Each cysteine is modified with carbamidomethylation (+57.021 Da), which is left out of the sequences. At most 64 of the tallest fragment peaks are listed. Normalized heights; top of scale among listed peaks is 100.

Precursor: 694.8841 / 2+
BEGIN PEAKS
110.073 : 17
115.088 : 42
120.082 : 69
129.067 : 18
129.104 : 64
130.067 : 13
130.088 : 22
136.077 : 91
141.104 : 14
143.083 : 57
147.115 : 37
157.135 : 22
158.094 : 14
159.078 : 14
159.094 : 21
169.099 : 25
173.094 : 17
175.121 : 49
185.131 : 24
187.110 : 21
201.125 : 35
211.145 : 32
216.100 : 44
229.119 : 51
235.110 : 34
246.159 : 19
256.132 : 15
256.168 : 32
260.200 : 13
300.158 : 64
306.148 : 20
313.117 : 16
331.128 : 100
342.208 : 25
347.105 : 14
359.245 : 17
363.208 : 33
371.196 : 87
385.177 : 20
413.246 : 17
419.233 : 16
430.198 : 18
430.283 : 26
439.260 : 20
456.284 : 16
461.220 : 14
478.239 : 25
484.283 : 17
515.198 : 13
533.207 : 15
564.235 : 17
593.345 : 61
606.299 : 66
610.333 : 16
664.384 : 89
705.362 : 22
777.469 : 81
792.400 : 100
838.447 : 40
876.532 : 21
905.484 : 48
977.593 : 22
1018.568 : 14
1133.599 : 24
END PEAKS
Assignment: none found
Neutral mass: 1387.754 Da

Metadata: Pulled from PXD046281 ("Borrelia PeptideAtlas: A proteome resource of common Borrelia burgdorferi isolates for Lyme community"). Sample: Borreliella burgdorferi. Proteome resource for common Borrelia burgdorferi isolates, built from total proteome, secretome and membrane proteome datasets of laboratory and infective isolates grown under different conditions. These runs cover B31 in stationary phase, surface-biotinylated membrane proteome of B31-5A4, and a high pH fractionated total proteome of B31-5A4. Sample details: strain: B31; time: stationary phase; method: Q Exactive.